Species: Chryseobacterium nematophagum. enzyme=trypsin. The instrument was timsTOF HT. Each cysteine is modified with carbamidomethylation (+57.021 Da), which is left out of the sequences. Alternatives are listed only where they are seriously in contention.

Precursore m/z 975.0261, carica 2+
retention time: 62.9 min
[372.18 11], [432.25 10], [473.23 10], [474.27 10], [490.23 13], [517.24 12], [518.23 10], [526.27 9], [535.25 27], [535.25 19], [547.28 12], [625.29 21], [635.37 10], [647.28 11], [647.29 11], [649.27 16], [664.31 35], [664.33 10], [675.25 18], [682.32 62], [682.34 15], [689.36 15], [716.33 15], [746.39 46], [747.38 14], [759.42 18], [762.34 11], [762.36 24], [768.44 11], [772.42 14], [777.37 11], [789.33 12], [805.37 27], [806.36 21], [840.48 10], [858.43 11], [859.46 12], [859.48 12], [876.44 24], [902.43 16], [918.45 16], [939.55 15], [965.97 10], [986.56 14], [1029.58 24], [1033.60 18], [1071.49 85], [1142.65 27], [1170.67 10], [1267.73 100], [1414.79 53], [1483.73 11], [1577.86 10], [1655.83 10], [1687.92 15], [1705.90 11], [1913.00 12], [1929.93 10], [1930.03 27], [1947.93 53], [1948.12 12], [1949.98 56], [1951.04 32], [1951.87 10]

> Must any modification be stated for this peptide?
No, nothing to report.

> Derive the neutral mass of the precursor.
1948.038 Da, the result of (m/z minus 1.00728) times 2.

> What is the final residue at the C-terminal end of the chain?
The residue is lysine (K).

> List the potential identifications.
GSVQYFPLANLVLDGEVK - 99%

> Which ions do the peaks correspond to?
* 432.25 = y4
* 517.24 = b5-H2O
* 518.23 = b5-NH3
* 535.25 = b5
* 547.28 = y5
* 664.31 = b6-H2O
* 682.32 = b6
* 759.42 = y7
* 762.34 = b7-NH3
* 986.56 = y9
* 1170.67 = y11
* 1267.73 = y12
* 1414.79 = y13
* 1577.86 = y14
* 1687.92 = y15-H2O
* 1705.90 = y15
Likely also present: SNVYDNILGLIGNTPMVK/2 at m/z 974.52, with y4 474.27, y6 689.36, y7 746.39, y10 1029.58